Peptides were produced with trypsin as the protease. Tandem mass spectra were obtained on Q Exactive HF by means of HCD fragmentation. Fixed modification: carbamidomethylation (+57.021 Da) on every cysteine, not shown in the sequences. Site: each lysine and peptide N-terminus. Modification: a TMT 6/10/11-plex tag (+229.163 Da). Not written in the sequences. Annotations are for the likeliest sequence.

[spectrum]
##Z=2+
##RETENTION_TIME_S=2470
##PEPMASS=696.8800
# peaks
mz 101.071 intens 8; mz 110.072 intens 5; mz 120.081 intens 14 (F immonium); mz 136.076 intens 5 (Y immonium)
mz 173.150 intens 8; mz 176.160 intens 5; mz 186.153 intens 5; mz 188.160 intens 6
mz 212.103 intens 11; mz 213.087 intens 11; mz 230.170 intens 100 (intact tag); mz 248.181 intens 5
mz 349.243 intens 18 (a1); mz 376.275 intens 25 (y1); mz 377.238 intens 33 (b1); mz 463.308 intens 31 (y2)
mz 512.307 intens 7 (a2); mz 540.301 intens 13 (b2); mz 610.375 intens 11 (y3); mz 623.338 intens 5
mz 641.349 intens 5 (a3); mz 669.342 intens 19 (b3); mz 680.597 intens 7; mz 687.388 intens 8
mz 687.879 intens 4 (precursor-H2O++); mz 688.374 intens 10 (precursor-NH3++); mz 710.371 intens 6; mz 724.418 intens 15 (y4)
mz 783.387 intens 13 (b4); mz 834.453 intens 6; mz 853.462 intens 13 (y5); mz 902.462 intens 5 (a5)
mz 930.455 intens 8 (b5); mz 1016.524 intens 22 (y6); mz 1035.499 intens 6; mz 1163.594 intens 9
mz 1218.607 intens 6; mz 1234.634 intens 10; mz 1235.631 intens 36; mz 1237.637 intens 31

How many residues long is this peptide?
Number of residues: 7.

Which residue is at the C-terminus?
Lysine, K.

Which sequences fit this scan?
FYENFSK
Confidence in the match: 99%

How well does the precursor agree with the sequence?
Against the calculated m/z of 696.8818, the error is -2.6 ppm.

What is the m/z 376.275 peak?
Peak at m/z 376.275, assigned y1: the last residue (K), charge 1+.

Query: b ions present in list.
b1, b2, b3, b4 and b5.

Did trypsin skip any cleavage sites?
Zero missed sites.